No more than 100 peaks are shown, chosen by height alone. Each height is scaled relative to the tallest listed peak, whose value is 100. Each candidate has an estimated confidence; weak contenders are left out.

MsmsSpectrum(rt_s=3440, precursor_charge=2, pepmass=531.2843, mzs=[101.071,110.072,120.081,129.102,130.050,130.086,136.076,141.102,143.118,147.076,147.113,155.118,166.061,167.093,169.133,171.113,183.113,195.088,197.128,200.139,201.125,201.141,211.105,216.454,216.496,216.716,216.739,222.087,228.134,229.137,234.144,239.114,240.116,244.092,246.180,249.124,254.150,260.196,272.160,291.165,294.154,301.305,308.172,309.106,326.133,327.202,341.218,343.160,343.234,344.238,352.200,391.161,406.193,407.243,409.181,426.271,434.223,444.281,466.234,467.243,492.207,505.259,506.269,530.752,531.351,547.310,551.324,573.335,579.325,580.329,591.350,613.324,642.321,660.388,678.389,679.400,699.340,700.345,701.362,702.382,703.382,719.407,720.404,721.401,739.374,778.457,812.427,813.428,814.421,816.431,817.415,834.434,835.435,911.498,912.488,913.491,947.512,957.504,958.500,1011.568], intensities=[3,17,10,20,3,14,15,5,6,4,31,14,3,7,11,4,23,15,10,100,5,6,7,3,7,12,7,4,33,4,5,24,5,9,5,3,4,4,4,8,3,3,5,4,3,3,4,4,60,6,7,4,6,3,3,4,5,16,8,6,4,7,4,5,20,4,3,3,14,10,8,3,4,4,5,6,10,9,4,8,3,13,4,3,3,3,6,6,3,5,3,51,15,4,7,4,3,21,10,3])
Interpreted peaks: 147.113 y1 +K, 246.180 y2 +V, 343.234 y3 +P, 444.281 y4 +T, 591.350 y5 +F, 719.407 y6 +Q, 834.434 y7 +D, 947.512 y8 +L, 228.134 b2 +NL, 343.160 b3 +D, 129.102 y1-H2O, 130.086 y1-NH3, 426.271 y4-H2O, 573.335 y5-H2O, 702.382 y6-NH3, 816.431 y7-H2O, 817.415 y7-NH3, 211.105 b2-NH3, 326.133 b3-NH3, 200.139 a2, 169.133 int. PV-CO, 197.128 int. PV, 244.092 int. DQ, 249.124 int. FT, 391.161 int. DQF, 492.207 int. DQFT, 101.071 immonium Q, 120.081 immonium F, 201.141 a2 isotope, 229.137 b2 isotope, 344.238 y3 isotope, 703.382 y6-NH3 isotope, 720.404 y6 isotope, 835.435 y7 isotope
Rank 1: NLDQFTPVK
Reliability: very high
Formula: C48H76N12O15
Calculated monoisotopic mass: 1060.5553 Da
Mass error: -1.2 ppm
Explained intensity: 52%
Bond coverage: 8 of 8
Protein match: F-actin-capping protein subunit alpha-2 (Capza2, P47754)
Protein positions: 58-66

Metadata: organism=Mus musculus. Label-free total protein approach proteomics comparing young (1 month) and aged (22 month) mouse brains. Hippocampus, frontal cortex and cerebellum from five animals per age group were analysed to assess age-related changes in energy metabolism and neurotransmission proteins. Recorded for this sample: strain: C57BL/10J; extract: SDS lysate, MED FASP LysC and trypsin digest. The proteins had been digested by trypsin. Spectra were recorded on Q Exactive HF using HCD fragmentation.